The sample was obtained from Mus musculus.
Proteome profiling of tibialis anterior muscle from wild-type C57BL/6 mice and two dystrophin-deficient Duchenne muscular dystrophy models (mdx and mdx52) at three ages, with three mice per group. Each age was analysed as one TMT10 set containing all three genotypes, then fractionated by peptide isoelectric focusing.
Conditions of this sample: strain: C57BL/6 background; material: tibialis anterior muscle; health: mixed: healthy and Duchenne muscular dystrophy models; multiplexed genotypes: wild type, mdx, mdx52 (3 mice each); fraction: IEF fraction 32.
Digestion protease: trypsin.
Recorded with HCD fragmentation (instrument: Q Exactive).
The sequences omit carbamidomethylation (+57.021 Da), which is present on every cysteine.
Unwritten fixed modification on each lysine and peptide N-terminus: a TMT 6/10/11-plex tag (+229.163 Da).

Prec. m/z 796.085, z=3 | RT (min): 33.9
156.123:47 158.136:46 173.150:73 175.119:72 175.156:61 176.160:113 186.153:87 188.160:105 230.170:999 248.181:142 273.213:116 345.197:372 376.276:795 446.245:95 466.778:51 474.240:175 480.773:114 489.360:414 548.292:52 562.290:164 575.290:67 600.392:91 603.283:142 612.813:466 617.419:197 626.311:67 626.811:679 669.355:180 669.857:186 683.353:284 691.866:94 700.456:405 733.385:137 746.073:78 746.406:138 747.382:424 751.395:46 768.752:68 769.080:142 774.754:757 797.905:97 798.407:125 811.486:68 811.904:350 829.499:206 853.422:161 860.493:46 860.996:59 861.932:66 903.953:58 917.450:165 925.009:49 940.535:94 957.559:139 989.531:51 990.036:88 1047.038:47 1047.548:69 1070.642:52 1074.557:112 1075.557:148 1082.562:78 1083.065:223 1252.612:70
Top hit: DEEKM[+31.9898]ELQEM[+15.9949]QLK (prob. 90%)
PTMs: dioxidation on M5 and oxidation on M10; Molecular formula: C92[13C]12H175N20[15N]3O35S2; Calculated monoisotopic mass: 2385.2376 Da; Cleavages seen: 12 of 12; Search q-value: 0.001; From protein: Tropomyosin beta chain (Tpm2, P58774); Location: 137-149; Protein's organism: Mus musculus; Order not fixed by the main ion series: none
Assigned peaks:
| m/z | ion |
|---|---|
| 230.17 | whole tag |
| 345.20 | b1 |
| 376.28 | y1 |
| 446.25 | a2 |
| 474.24 | b2 |
| 480.77 | b4 2+ |
| 489.36 | y2 |
| 562.29 | b5 2+ |
| 575.29 | a3 |
| 600.39 | y3-NH3 |
| 603.28 | b3 |
| 617.42 | y3 |
| 626.81 | b6 2+ |
| 683.35 | b7 2+ |
| 700.46 | y4-CH4SO |
| 747.38 | b8 2+ |
| 774.75 | p-CH4SO 3+ |
| 811.90 | b9 2+ |
| 829.50 | y5-CH4SO |
| 957.56 | y6-CH4SO |
| 1070.64 | y7-CH4SO |
| 1252.61 | b6 |